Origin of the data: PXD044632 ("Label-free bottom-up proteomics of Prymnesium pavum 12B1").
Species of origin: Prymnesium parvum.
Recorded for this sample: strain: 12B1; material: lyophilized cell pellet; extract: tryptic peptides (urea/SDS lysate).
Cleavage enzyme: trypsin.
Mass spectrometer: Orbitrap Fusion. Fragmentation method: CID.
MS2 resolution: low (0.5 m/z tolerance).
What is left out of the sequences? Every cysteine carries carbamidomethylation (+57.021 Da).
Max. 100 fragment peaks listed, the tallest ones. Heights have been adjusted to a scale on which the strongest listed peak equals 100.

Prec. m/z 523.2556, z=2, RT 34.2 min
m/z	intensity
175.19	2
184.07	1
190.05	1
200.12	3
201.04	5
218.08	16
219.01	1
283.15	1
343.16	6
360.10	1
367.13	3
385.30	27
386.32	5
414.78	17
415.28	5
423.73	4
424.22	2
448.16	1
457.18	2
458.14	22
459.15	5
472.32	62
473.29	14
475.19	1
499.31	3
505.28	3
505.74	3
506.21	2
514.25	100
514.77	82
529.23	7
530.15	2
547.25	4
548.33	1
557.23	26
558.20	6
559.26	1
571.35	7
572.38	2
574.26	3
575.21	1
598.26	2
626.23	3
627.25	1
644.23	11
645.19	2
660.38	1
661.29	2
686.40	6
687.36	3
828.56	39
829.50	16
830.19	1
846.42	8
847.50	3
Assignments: y1 (175.19), y3 (385.30), y4 (472.32), y5 (571.35), y6 (686.40), y7 (846.42), y7^2 (423.73), b2 (200.12), b4 (475.19), b5 (574.26), b6 (661.29), y7-H2O^2 (414.78), b3-NH3 (343.16), b4-NH3 (458.14), b5-NH3 (557.23), b6-NH3 (644.23), p-H2O^2 (514.25), y3 M+1 (386.32), b4-NH3 M+1 (459.15), y4 M+1 (473.29), b5-NH3 M+1 (558.20), y5 M+1 (572.38), b5 M+1 (575.21), b6-NH3 M+1 (645.19), y6 M+1 (687.36), y7 M+1 (847.50)
Suggested sequence: QACDVSPIR (almost certain)
Elemental formula: C42H72N14O15S
Precursor mass error: -5.3 ppm
Matched intensity: 62%
Backbone bonds with an ion: 6 of 8
Species: Prymnesium parvum